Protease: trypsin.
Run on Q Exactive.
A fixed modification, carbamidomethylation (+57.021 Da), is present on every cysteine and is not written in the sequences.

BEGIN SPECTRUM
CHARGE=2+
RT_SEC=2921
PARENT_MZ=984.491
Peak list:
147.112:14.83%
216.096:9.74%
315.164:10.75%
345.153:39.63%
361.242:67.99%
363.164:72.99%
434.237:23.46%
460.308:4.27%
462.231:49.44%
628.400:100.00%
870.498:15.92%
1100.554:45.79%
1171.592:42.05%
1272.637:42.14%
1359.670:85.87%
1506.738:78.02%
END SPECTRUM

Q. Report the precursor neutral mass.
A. 1966.967 Da, calculated as (m/z − 1.00728) × 2.

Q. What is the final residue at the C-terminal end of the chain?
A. The residue is lysine (K).

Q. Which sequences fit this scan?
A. {"FSQVFSTADDNQPAVTIK": "99%"}

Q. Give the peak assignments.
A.
y6	628.400
y13	1359.670
y14	1506.738
b3	363.164
y3	361.242
b4	462.231
y10	1100.554
y12	1272.637
y11	1171.592
b3-H2O	345.153
a4	434.237
y8	870.498
y1	147.112
internal SQV	315.164
internal SQ	216.096
y4	460.308